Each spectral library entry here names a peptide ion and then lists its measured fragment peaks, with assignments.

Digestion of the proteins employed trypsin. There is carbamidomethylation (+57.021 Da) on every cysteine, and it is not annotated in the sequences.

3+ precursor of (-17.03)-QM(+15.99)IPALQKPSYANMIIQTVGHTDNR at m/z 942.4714
-----
110.071/0.163 (imm. H)
120.081/0.222
129.102/0.315
136.076/0.590 (imm. Y)
147.113/0.219
159.091/0.169
169.097/0.199 (int PA)
171.113/0.153
173.128/0.149 (int TV-CO)
175.119/0.351 (y1)
199.180/0.146
201.123/0.184 (int TV)
204.134/0.304
215.139/0.195
242.149/0.203 (int LQ)
243.133/0.165
259.074/0.423 (b2)
282.181/0.226 (int IPA)
289.161/0.868 (y2)
299.138/0.547
320.159/0.341
327.133/0.628
344.163/0.283 (a3)
372.157/0.372 (b3)
404.250/0.237
410.240/0.425 (int PALQ)
440.217/0.266
469.210/0.309 (b4)
493.277/0.158
505.238/0.311 (y4)
512.255/0.166 (a5)
535.784/0.272
538.334/0.253 (int PALQK)
540.247/0.495 (b5)
642.294/0.250 (y5)
653.332/0.229 (b6)
699.315/1.000 (y6)
786.880/0.433 (b14^2)
792.420/0.150
798.382/0.427 (y7)
806.463/0.215
818.758/0.225 (y22^3)
899.429/0.706 (y8)
907.451/0.154
919.555/0.160
921.481/0.176
958.966/0.368 (y17^2)
1010.465/0.240 (y9-NH3)
1021.487/0.183
1023.015/0.229 (y18^2)
1027.489/0.893 (y9)
1034.574/0.443
1070.554/0.191
1078.535/0.152 (y19-NH3^2)
1092.534/0.311
1140.574/0.754 (y10)
1147.666/0.187
1228.136/0.242
1253.655/0.262 (y11)
1254.638/0.182
1261.709/0.171
1334.659/0.199
1375.745/0.292
1446.785/0.264
-----
Chance of being right: 99%

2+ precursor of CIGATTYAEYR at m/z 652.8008
-----
101.071/0.029
110.072/0.038
120.081/0.065
129.102/0.372
130.086/0.034
133.043/0.087 (a1)
136.076/0.108 (imm. Y)
145.097/0.075
147.113/0.066
155.118/0.078
161.038/0.058
175.119/0.087 (y1)
183.113/0.054
200.139/0.171
201.106/0.057
213.087/0.034
216.134/0.034
216.245/0.038
218.150/0.040
228.116/0.034
229.101/0.072
233.165/0.062
234.145/0.108
246.127/1.000 (a2)
261.159/0.066
274.122/0.120 (b2)
318.181/0.047
320.160/0.073
331.143/0.171 (b3)
335.191/0.051
338.182/0.149 (y2)
345.192/0.049
363.202/0.108
374.205/0.068
392.214/0.176
418.229/0.050
423.234/0.041
471.225/0.049
488.250/0.040
524.221/0.029
538.262/0.051 (y4)
539.283/0.084
576.311/0.029
616.344/0.030
617.329/0.029
634.355/0.128
697.322/0.033
701.324/0.097 (y5)
724.301/0.032
771.397/0.067
776.407/0.037
802.372/0.119 (y6)
844.389/0.045
845.463/0.168
864.940/0.039
903.418/0.230 (y7)
940.440/0.100
941.442/0.248
946.508/0.031
974.456/0.097 (y8)
1013.466/0.059 (y9-H2O)
1031.478/0.883 (y9)
1104.506/0.113
1226.527/0.040
-----
Chance of being right: 99%

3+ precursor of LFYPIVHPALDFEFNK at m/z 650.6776
-----
110.071/0.214 (imm. H)
120.081/0.906 (imm. F)
129.102/0.238 (y1-H2O)
130.086/0.074 (y1-NH3)
136.076/0.593 (imm. Y)
147.113/0.115 (y1)
157.133/0.066
159.091/0.055
173.055/0.057
173.128/0.060
175.119/0.147
183.149/0.178 (int PI-CO)
185.165/0.349 (int IV-CO)
201.123/0.079
209.139/0.065 (int VH-CO)
211.144/0.216 (int PI)
213.159/0.088 (int IV)
226.118/0.112
233.128/0.133 (int YP-CO)
233.164/1.000 (a2)
235.119/0.077 (int HP)
237.134/0.126 (int VH)
244.093/0.119
244.129/0.054 (y2-NH3)
261.123/0.158 (int YP)
261.159/0.473 (b2)
283.144/0.077
310.212/0.130 (int PIV)
374.207/0.082 (int YPI)
378.213/0.111
397.207/0.065 (int PALD)
408.223/0.126 (y3)
419.275/0.104
447.270/0.178 (int PIVH)
473.276/0.065 (int YPIV)
493.241/0.064
537.264/0.052 (y4)
540.772/0.078 (y9^2)
582.340/0.063
600.293/0.054 (y10-H2O^2)
609.300/0.101 (y10^2)
610.336/0.114
661.327/0.054
673.314/0.073 (int PALDFE)
684.333/0.109 (y5)
693.295/0.065
715.669/0.060
758.019/0.260
763.902/0.256 (y13^2)
777.387/0.076
790.691/0.078
796.362/0.344
799.362/0.080 (y6)
834.056/0.104
845.434/0.077 (b14^2)
912.443/0.063 (y7)
983.481/0.075 (y8)
1002.499/0.122
1022.963/0.071
1080.534/0.712 (y9)
1119.586/0.068
1199.575/0.053 (y10-H2O)
1217.591/0.157 (y10)
1316.663/0.060 (y11)
-----
Chance of being right: 99%